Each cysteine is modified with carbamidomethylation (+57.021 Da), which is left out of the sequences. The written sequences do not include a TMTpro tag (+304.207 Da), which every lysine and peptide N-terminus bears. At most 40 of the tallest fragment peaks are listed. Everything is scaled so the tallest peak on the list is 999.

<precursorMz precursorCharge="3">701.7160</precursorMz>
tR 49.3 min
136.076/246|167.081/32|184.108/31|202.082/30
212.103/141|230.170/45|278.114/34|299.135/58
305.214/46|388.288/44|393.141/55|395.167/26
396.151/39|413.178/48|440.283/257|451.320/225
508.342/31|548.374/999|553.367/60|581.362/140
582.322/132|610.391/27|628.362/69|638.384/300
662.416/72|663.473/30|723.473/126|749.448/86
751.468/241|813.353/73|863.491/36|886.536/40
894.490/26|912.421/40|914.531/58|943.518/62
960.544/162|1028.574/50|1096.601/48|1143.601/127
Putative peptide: YLGLYNDPNSNPK [0.99]
Modifications: only the fixed ones
Calculated monoisotopic mass: 2102.1293 Da
Bond coverage: 11 of 12
Order not fixed by the main ion series: Y1-L2
Marked peaks: 451.320 y1 +K | 548.374 y2 +P | 662.416 y3 +N | 749.448 y4 +S | 863.491 y5 +N | 960.544 y6 +P | 581.362 b2 +YL | 638.384 b3 +G | 751.468 b4 +L | 914.531 b5 +Y | 1028.574 b6 +N | 1143.601 b7 +D | 943.518 y6-NH3 | 440.283 a1 | 553.367 a2 | 610.391 a3 | 723.473 a4 | 886.536 a5 | 184.108 int(PN-CO) | 202.082 int(NS) | 212.103 int(PN) | 278.114 int(YN) | 299.135 int(PNS) | 393.141 int(YND) | 413.178 int(PNSN) | 136.076 imm Y | 305.214 intact tag

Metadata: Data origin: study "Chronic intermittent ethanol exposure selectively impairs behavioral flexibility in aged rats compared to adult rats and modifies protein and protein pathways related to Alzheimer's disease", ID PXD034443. Organism(s): Rattus norvegicus. The sample: material: hippocampus; time: young adult (8 weeks old at start); tmt mix: ethanol gavage and water gavage rats; fraction: 13. The proteins were cleaved with trypsin. The mass spectrometer was Q Exactive HF.